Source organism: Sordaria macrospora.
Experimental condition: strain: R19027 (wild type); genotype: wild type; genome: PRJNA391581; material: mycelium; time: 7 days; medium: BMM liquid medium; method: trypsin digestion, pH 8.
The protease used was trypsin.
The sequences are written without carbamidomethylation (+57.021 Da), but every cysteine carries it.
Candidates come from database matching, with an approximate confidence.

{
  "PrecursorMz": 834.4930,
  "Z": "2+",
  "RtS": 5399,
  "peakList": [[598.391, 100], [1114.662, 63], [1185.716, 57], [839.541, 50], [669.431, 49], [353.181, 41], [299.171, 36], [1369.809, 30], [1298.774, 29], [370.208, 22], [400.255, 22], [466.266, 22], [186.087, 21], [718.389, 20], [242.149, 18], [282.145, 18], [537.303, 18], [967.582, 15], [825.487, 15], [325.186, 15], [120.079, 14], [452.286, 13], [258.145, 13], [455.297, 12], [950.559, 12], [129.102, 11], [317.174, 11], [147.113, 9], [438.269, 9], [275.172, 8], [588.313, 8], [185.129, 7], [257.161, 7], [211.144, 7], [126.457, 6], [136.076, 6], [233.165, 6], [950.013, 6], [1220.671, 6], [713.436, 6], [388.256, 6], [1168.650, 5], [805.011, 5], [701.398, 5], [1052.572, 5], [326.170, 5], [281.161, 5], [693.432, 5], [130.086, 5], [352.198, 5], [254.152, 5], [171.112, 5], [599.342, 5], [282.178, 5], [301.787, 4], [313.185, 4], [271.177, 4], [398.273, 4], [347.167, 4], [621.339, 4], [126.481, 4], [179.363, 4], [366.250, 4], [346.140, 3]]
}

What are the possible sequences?
QGIALAFQGIAPLLQK (confident, 99%)

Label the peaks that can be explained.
[(147.113, "y1"), (275.172, "y2"), (388.256, "y3"), (598.391, "y5"), (669.431, "y6"), (839.541, "y8"), (967.582, "y9"), (1114.662, "y10"), (1298.774, "y12"), (1369.809, "y13"), (186.087, "b2"), (299.171, "b3"), (370.208, "b4"), (701.398, "b7"), (129.102, "y1-H2O"), (130.086, "y1-NH3"), (257.161, "y2-H2O"), (258.145, "y2-NH3"), (950.559, "y9-NH3"), (281.161, "b3-H2O"), (282.145, "b3-NH3"), (352.198, "b4-H2O"), (353.181, "b4-NH3"), (466.266, "b5-NH3"), (537.303, "b6-NH3"), (271.177, "a3"), (825.487, "parent-H2O^2+"), (171.112, "internal GI"), (185.129, "internal IA"), (211.144, "internal PL"), (242.149, "internal LQ"), (452.286, "internal PLLQ"), (120.079, "imm. F")]

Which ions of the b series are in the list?
b2, b3, b4 and b7.

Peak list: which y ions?
y1, y2, y3, y5, y6, y8, y9, y10, y12 and y13.

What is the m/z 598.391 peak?
The annotation at m/z 598.391 is y5, which stands for the last 5 residues (PLLQK), charge 1+.

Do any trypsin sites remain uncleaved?
No missed cleavages.